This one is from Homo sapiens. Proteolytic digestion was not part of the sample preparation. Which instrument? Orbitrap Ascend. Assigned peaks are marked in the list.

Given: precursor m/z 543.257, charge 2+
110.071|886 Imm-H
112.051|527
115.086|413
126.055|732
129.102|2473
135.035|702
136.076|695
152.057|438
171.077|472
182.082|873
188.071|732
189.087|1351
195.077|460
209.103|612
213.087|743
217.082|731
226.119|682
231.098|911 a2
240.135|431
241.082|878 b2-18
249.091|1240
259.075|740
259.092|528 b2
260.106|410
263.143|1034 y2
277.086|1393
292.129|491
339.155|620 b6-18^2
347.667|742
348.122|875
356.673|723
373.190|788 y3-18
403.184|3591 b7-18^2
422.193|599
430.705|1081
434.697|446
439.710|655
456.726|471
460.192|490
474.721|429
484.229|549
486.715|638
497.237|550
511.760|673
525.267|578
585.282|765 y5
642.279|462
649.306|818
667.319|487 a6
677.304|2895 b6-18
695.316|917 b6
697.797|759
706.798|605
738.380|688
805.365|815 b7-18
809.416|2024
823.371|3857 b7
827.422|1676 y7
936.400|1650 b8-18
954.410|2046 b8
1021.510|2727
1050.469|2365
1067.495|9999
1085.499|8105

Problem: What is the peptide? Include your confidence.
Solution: EENKGHQML
Probability correct: 0.99
Probable second peptide in the scan: M(ox)EANVKSQY (2+), giving y1 182.082, b2 277.086, b3 348.122, y4 525.267, y6 738.380, y7 809.416